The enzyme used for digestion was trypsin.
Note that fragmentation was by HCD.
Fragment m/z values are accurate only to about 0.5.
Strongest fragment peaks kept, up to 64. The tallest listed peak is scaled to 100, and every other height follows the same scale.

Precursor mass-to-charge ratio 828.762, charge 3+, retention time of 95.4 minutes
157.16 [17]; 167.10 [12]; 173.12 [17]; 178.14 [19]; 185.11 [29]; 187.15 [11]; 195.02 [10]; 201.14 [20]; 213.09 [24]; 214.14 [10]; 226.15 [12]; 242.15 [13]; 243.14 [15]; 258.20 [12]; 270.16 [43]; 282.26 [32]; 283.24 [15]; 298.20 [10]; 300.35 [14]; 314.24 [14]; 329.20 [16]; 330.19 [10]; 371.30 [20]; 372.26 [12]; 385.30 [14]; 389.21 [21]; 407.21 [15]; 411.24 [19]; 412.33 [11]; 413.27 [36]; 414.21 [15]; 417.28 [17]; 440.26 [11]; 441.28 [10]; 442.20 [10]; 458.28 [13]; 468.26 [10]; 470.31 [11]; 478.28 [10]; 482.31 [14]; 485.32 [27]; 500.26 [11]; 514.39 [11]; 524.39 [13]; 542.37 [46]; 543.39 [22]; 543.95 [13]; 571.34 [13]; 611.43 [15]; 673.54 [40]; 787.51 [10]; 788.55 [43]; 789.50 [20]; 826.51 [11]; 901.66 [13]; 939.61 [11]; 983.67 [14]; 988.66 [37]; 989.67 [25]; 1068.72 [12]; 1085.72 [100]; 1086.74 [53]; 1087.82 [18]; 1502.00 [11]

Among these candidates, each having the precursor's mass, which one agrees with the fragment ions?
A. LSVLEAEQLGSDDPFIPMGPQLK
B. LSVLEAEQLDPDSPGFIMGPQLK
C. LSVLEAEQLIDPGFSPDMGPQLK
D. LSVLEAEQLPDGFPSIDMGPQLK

Choice D, LSVLEAEQLPDGFPSIDMGPQLK. The matched b and y ions number 12 for A, 12 for B, 11 for C and 15 for D.

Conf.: very strong
Fragment assignments:
| m/z | ion |
|---|---|
| 485.32 | y4 |
| 673.54 | y6 |
| 788.55 | y7 |
| 901.66 | y8 |
| 988.66 | y9 |
| 1085.72 | y10 |
| 201.14 | b2 |
| 300.35 | b3 |
| 413.27 | b4 |
| 983.67 | b9 |
| 242.15 | y2-H2O |
| 371.30 | y3-NH3 |
| 468.26 | y4-NH3 |
| 282.26 | b3-H2O |
| 173.12 | a2 |
| 385.30 | a4 |
| 514.39 | a5 |
| 243.14 | y2-NH3 or y4 2+ |
| 524.39 | b5-H2O or y5-H2O |
| 542.37 | y5 or b5 |
| 789.50 | y7 iso1 |
| 989.67 | y9 iso1 |
| 1086.74 | y10 iso1 |